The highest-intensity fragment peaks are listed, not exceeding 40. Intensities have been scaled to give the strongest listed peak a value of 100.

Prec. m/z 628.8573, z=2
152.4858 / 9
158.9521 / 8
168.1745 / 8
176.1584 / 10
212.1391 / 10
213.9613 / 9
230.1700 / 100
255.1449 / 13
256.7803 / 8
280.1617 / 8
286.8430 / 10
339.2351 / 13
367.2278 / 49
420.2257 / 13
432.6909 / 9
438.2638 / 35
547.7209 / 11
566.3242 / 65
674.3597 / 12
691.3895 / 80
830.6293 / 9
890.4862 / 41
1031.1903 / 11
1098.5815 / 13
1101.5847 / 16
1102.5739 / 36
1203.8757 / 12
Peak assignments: 230.1700 tag ion, 255.1449 y2-NH3, 339.2351 a1, 367.2278 b1, 420.2257 int(QPPP), 438.2638 b2, 566.3242 b3, 674.3597 y6-NH3, 691.3895 y6, 890.4862 y8
Suggested sequence: [TMT6plex]-HAQPPPQPR (confidence 0.50)
Observed mass: 1255.700 Da

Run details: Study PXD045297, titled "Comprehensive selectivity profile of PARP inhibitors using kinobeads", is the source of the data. The biological material was derived from Homo sapiens. The digest was prepared with trypsin.